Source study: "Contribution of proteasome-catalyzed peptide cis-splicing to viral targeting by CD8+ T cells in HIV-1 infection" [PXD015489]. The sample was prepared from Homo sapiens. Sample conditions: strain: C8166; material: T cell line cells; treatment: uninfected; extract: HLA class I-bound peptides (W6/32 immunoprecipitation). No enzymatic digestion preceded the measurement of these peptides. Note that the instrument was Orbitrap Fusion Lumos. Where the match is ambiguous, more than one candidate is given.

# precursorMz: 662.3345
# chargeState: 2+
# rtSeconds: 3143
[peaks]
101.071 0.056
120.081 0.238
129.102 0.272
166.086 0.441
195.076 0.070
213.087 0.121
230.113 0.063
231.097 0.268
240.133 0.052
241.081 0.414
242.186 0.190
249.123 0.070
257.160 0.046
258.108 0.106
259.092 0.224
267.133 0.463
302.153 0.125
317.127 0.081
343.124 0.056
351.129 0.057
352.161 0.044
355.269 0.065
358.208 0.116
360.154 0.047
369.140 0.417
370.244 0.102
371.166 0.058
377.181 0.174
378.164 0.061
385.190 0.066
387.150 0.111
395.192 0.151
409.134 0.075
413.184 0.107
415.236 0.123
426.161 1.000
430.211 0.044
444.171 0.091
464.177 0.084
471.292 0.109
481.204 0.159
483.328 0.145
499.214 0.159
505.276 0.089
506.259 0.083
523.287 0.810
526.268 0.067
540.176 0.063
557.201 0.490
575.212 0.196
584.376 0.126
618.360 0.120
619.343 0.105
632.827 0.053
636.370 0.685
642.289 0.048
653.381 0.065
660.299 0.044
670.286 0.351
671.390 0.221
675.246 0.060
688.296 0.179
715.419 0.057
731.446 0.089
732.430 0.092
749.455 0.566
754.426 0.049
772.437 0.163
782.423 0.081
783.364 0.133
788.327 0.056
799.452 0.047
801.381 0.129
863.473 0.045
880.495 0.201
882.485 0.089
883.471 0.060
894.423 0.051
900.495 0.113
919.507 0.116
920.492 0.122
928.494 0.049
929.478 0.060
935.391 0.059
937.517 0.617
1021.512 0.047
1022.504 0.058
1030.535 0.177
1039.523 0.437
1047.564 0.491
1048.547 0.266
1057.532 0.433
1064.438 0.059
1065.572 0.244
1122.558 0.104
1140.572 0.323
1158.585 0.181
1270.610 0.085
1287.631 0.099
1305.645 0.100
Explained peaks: 166.086 y1 +F, 267.133 y2 +T, 395.192 y3 +Q, 523.287 y4 +K, 636.370 y5 +L, 749.455 y6 +I, 880.495 y7 +M, 937.517 y8 +G, 1065.572 y9 +Q, 259.092 b2 +EE, 387.150 b3 +Q, 444.171 b4 +G, 575.212 b5 +M, 688.296 b6 +I, 801.381 b7 +L, 929.478 b8 +K, 1057.532 b9 +Q, 1158.585 b10 +T, 249.123 y2-H2O, 377.181 y3-H2O, 378.164 y3-NH3, 505.276 y4-H2O, 506.259 y4-NH3, 618.360 y5-H2O, 619.343 y5-NH3, 731.446 y6-H2O, 732.430 y6-NH3, 863.473 y7-NH3, 919.507 y8-H2O, 920.492 y8-NH3, 1047.564 y9-H2O, 1048.547 y9-NH3, 241.081 b2-H2O, 369.140 b3-H2O, 426.161 b4-H2O, 557.201 b5-H2O, 670.286 b6-H2O, 783.364 b7-H2O, 1039.523 b9-H2O, 1140.572 b10-H2O, 231.097 a2, 660.299 a6, 230.113 int. QT, 242.186 int. LK, 257.160 int. KQ, 258.108 int. EQ, 302.153 int. GMI, 317.127 int. QGM, 355.269 int. ILK, 358.208 int. KQT, 370.244 int. LKQ, 415.236 int. GMIL, 430.211 int. QGMI, 471.292 int. LKQT, 483.328 int. ILKQ, 101.071 Imm-Q, 120.081 Imm-F
Rank 1: EEQGMILKQTF, 99%
PTMs: none
Monoisotopic mass: 1322.6540 Da
Share of listed intensity explained: 78%
Backbone bonds with an ion: 9 of 10
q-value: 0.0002
Species: Homo sapiens
Order not shown by the fragments: none